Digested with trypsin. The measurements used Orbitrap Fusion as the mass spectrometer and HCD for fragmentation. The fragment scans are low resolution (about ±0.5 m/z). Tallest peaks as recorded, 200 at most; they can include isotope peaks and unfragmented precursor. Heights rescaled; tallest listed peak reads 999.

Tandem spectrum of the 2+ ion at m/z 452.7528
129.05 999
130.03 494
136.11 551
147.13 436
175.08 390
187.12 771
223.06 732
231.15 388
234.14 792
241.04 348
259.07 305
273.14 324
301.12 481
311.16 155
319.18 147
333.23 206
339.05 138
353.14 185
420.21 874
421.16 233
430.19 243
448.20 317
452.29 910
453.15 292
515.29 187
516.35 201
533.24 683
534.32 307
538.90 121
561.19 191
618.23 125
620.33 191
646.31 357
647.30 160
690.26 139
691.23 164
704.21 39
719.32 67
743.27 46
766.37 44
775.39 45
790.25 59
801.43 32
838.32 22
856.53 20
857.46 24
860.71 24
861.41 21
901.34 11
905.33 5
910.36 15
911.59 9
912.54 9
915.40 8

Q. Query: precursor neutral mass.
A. That works out to 903.491 Da: (m/z − 1.00728) × 2.

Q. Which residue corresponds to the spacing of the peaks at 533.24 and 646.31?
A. That is a gap of 113.07, so it matches leucine or isoleucine (L/I) (residue mass 113.08).

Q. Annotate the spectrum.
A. y1-H2O (129.05), y4 (420.21), y2 (234.14), y5 (533.24), y1 (147.13), a2 (231.15), y6 (646.31), b2-H2O (241.04), y5 M+1 (534.32), b2 (259.07), y4 M+1 (421.16), y3 (333.23), y5-NH3 (516.35), y5-H2O (515.29), y6 M+1 (647.30), y7 (775.39)

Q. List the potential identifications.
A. EEILSVSK (confidence 99%)